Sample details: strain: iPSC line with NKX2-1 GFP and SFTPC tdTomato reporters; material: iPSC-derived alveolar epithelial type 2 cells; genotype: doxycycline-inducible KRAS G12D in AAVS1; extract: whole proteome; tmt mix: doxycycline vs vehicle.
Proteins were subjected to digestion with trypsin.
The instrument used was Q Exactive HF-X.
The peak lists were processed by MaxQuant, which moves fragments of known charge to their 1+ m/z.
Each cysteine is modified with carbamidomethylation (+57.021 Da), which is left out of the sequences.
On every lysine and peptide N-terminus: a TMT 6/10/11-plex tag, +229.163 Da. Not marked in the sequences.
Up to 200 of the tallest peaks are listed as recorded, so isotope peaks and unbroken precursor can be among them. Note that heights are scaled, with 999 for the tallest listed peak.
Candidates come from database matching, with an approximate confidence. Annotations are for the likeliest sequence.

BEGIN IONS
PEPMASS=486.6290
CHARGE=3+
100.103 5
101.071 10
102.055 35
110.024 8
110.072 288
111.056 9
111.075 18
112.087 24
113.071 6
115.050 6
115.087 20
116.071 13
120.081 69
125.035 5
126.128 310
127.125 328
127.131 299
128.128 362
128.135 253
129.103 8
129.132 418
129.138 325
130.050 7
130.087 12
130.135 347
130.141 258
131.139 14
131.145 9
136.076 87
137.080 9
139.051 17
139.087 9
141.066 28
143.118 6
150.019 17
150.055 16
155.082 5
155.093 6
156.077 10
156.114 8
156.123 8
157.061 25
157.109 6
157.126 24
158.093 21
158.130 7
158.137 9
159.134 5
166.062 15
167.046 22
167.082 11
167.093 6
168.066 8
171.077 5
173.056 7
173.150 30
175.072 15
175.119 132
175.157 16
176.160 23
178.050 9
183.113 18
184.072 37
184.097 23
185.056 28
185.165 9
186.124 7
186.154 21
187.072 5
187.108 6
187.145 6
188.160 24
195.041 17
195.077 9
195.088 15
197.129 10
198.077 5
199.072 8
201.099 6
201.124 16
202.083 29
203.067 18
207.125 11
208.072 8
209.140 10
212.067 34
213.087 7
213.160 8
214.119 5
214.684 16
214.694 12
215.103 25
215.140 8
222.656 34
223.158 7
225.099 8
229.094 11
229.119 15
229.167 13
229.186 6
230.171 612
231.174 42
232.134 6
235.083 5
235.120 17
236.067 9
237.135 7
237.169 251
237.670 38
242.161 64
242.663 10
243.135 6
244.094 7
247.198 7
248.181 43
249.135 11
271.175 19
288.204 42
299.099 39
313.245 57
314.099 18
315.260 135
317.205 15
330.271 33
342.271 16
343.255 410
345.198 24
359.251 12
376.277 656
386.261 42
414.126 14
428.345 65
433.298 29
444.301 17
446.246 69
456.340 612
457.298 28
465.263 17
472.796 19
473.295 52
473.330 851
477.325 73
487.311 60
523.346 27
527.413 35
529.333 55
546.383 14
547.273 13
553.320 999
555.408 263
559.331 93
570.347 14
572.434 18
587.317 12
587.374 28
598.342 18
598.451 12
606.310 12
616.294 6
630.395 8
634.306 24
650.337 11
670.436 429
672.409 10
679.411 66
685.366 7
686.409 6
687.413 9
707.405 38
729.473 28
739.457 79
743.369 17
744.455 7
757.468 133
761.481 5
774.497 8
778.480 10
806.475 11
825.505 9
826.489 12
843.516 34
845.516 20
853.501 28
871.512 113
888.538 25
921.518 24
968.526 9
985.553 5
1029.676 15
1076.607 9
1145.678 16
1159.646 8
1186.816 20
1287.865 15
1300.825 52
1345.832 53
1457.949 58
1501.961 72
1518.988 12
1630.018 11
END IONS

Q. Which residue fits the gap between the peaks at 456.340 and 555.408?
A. The interval measures 99.068 and matches valine (V), residue mass 99.068.

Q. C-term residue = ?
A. Lysine (K)

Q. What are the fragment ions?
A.
y2: 473.330
y1: 376.277
tag ion: 230.171
b2: 456.340
b4: 670.436
reporter ion: 129.132
b1: 343.255
reporter ion: 128.128
reporter ion: 130.135
reporter ion: 127.125
reporter ion: 129.138
reporter ion: 126.128
reporter ion: 127.131
b3: 555.408
reporter ion: 130.141
reporter ion: 128.135
y2^2: 237.169
a1: 315.260
b5: 757.468
b6: 871.512
b5-18: 739.457
a2: 428.345
tag ion+i: 231.174
y2^2+i: 237.670
internal-SN-18: 184.072
a3: 527.413
a6: 843.516
internal-SN: 202.083
internal-DS-18: 185.056
b6-18: 853.501
a5: 729.473
y3: 587.374
internal-VD: 215.103
internal-DS: 203.067
internal-DS-28: 175.072
y3-17: 570.347
reporter ion: 131.139
y1-17: 359.251
internal-NN: 229.094
reporter ion: 131.145
b7-17: 968.526
internal-LV-28: 185.165
internal-LV: 213.160
internal-VD-28: 187.108
internal-NN-28: 201.099
b7: 985.553

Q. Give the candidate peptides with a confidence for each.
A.
  LLVDSNNPK (0.99)